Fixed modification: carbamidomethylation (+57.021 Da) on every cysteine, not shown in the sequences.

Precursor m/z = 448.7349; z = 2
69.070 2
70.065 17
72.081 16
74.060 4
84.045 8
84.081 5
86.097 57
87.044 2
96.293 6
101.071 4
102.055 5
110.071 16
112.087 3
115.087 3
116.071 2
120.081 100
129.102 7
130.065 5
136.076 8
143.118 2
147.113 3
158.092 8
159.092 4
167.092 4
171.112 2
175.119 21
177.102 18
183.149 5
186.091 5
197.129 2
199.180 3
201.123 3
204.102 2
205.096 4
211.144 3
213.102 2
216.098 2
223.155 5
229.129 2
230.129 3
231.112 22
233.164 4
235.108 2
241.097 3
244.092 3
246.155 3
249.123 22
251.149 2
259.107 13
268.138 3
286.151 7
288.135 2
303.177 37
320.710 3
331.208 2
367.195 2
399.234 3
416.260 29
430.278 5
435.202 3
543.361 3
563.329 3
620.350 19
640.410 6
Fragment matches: y1 +R = 175.119, y2 +A = 246.155, y3 +G = 303.177, y4 +I = 416.260, y5 +F = 563.329, y6 +G = 620.350, y1-NH3 = 158.092, y2-NH3 = 229.129, y3-NH3 = 286.151, y4-NH3 = 399.234, b2-H2O = 259.107, a1 = 102.055, a2 = 249.123, int. IG-CO = 143.118, int. IG = 171.112, int. FG-CO = 177.102, int. FG = 205.096, Imm-E-H2O = 84.045, Imm-L/I = 86.097, Imm-R-NH3 = 112.087, Imm-F = 120.081
Candidates, best first: {"EFGFIGAR": "99%"}
Monoisotopic mass: 895.4552 Da; Error: +0.1 ppm; Share of listed intensity explained: 64%; Backbone bonds with an ion: 6 of 7; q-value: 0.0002; Source protein: L-arabinose isomerase (araA, P58538); Position in protein: 132-139; Measured neutral mass: 895.455 Da; Order taken from the database: E1-F2
Another precursor seems to contribute: WAPLVVGR (2+, m/z 449.27): y3 = 331.208, y4 = 430.278, y5 = 543.361, y6 = 640.410

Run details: Sample origin: Escherichia coli. Cleavage enzyme: trypsin. Fragment spectra were generated by HCD and measured on Q Exactive.